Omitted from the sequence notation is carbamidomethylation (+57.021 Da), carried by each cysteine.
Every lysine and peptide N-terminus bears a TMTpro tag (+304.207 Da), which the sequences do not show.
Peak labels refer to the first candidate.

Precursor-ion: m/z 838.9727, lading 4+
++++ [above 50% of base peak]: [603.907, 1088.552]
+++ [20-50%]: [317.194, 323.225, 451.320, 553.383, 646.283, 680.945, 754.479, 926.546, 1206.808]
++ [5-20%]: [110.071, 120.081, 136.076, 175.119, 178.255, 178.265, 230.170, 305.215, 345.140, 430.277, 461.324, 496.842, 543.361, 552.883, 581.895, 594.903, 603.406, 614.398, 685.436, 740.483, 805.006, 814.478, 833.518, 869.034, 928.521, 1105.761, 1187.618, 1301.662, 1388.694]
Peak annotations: 175.119 [y1] | 317.194 [y3] | 430.277 [y4] | 543.361 [y5] | 614.398 [y6] | 685.436 [y7] | 814.478 [y8] | 928.521 [y9] | 1088.552 [y10] | 1187.618 [y11] | 1301.662 [y12] | 1388.694 [y13] | 461.324 [b3++] | 496.842 [b4++] | 1105.761 [b5] | 553.383 [b5++] | 1206.808 [b6] | 603.907 [b6++] | 680.945 [b8++] | 754.479 [b9++] | 805.006 [b10++] | 833.518 [b11++] | 869.034 [b12++] | 926.546 [b13++] | 594.903 [b6-H2O++] | 345.140 [internal-TGAD] | 120.081 [F immonium] | 305.215 [intact tag]
ID: KLAALTPGFTGADISNVCNEAALIAAR (confidence 99%)
Modified residues: only the fixed ones
Monoisotopic mass: 3351.8470 Da
Error: +4.4 ppm
Intensity explained: 77%
Bonds covered: 22 of 26
Protein: Mitochondrial inner membrane m-AAA protease component AFG3L1 (Afg3l1, Q920A7)
Residues: 500-526
Species: Mus musculus
Measured neutral mass: 3351.862 Da
Residues the ladder does not order: K1-A3, P7-G8

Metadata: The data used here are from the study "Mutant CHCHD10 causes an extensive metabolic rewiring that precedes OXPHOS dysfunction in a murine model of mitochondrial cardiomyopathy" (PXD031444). Derived from Mus musculus. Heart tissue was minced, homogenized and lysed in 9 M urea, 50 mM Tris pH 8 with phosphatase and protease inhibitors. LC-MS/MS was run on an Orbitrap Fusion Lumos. Conditions of this sample: material: heart. Digestion enzyme: trypsin. Which instrument and fragmentation? Orbitrap Fusion Lumos and HCD.